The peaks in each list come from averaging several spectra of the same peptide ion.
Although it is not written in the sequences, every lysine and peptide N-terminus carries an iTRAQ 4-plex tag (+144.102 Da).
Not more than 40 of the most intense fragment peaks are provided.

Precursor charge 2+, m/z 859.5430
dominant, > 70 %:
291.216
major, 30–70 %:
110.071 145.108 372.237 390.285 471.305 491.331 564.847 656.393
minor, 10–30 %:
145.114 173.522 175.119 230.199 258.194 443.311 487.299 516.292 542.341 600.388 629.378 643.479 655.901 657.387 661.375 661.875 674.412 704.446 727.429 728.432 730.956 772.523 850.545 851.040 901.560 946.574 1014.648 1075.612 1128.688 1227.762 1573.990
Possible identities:
* LIKEELNVTVK, 0.99
Elemental formula: C70[13C]9H140N17[15N]3O21; Monoisotopic mass: 1717.0715 Da; Explained intensity: 59%; Bonds covered: 10 of 10
Fragment assignments:
291.216,y1
390.285,y2
491.331,y3
704.446,y5
946.574,y7
1075.612,y8
674.412,y9 2+
730.956,y10 2+
258.194,b1
643.479,b3
772.523,b4
901.560,b5
1014.648,b6
1128.688,b7
564.847,b7 2+
1227.762,b8
655.901,b9-H2O 2+
656.393,b9-NH3 2+
230.199,a1
850.545,p-H2O 2+
851.040,p-NH3 2+
145.108,whole tag

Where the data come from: The sample originates from Plasmodium falciparum. Fragmentation type: HCD.